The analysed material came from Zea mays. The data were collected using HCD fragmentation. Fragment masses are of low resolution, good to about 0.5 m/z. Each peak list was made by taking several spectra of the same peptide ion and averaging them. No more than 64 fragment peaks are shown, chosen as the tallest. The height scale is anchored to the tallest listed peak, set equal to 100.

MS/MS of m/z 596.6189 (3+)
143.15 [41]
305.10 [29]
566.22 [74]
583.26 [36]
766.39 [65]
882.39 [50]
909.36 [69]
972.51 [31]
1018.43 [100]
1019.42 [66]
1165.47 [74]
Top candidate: YMTNLFHDSLGFGSAK
Probability correct: 90%
Modifications: none | Molecular formula: C81H118N20O24S | Residues whose order the peaks leave open: Y1-L5, H7-D8, S9-L10, G11-G13, S14-K16
Marked peaks:
ion	m/z
y3	305.10
y6	566.22
y11++	583.26
y8	766.39
y10	1018.43
y10 13C	1019.42
y11	1165.47